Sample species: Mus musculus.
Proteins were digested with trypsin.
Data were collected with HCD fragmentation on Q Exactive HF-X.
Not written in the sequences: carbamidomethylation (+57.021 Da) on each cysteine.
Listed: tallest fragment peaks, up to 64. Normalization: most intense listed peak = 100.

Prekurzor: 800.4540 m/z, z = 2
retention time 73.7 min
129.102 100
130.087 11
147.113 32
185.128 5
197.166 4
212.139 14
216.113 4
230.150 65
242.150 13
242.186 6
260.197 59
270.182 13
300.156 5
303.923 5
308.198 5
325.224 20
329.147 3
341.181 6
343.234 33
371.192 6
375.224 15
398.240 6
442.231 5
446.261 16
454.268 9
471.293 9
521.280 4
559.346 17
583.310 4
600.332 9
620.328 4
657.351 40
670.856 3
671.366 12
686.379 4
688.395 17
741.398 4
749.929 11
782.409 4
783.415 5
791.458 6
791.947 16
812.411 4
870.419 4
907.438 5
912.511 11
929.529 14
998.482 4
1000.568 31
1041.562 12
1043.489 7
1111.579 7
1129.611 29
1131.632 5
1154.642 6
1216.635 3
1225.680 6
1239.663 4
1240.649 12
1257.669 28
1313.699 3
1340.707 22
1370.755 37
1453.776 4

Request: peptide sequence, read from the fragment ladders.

Charge 2+ and m/z 800.4540 put the neutral mass of the precursor at 1598.893 Da.

y ladder (C-terminus first), start = water + proton (19.018):
y1 147.113: +128.095 = K
y2 260.197: +113.084 = L/I
y3 375.224: +115.027 = D
y4 446.261: +71.037 = A
y5 559.346: +113.085 = L/I
y6 688.395: +129.049 = E
y8 929.529: +241.134 = tentatively L/I + Q, order unknown
y9 1000.568: +71.039 = A
y10 1129.611: +129.043 = E
y11 1257.669: +128.058 = Q
y12 1370.755: +113.086 = L/I
The whole peptide (MH+) lies 229.15 above the last y ion, matching tentatively K + T, order unknown

b ions in order from the N-terminus, measured from a proton (1.007):
b2 230.150: +229.143 = tentatively K + T, order unknown
b3 343.234: +113.084 = L/I
b4 471.293: +128.059 = Q
b5 600.332: +129.039 = E
b6 671.366: +71.034 = A
b8 912.511: +241.145 = tentatively L/I + Q, order unknown
b9 1041.562: +129.051 = E
b10 1154.642: +113.080 = L/I
b11 1225.680: +71.038 = A
b12 1340.707: +115.027 = D
Between the last b ion and the whole peptide (MH+ - H2O): 241.18 = tentatively K + L/I, order unknown

Together the steps give <gap 229.143>LQEA<gap 241.145>ELADLK, with each open stretch written as its mass. I and L are not distinguished.

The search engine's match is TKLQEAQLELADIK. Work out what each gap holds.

TK weighs 229.143, for the gap of 229.143.
QL weighs 241.143, for the gap of 241.145.
Peptide mass: 1598.888 Da (calculated).

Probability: 0.99
Peak assignments:
129.102: y1-H2O
130.087: y1-NH3
147.113: y1
185.128: int LA
212.139: b2-H2O
230.150: b2
242.150: int LQ
242.186: y2-H2O
260.197: y2
300.156: int LAD
325.224: b3-H2O
329.147: int QEA
343.234: b3
371.192: int LQE
375.224: y3
442.231: int LQEA
446.261: y4
454.268: b4-NH3
471.293: b4
521.280: b9^2
559.346: y5
583.310: b5-NH3
600.332: b5
620.328: y11-H2O^2
670.856: b12^2
671.366: b6
688.395: y6
749.929: y13^2
782.409: b7-NH3
912.511: b8
929.529: y8
1000.568: y9
1041.562: b9
1129.611: y10
1154.642: b10
1225.680: b11
1239.663: y11-H2O
1240.649: y11-NH3
1257.669: y11
1340.707: b12
1370.755: y12